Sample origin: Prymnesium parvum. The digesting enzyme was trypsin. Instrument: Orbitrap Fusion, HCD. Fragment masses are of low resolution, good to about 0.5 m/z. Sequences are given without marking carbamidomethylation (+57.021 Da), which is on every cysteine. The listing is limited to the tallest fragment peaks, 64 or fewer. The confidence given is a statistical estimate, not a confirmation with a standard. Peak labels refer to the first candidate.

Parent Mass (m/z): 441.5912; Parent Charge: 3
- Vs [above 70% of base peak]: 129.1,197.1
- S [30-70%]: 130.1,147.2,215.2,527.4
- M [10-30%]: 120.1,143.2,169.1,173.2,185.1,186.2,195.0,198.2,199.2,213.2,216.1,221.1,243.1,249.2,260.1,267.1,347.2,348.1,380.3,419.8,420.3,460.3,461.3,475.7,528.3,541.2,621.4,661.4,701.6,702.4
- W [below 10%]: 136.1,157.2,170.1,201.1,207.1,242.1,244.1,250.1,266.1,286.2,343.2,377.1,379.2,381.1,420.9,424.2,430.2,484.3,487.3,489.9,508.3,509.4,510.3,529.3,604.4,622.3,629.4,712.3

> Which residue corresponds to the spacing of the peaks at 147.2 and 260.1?
A gap of 112.9 fits leucine or isoleucine (L/I), residue mass 113.1.

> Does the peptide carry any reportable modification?
No, none to report.

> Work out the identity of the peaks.
y1-H2O+ 129.1, y1+ 147.2, a2+ 215.2, b2+ 243.1, y2+ 260.1, y3+ 347.2, y8++ 419.8, y4+ 460.3, y9++ 484.3, b5-H2O+ 604.4, b6-H2O+ 661.4, y7+ 701.6

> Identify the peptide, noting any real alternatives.
- EILEHGALLSIK [very high, 99%]

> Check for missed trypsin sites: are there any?
Zero.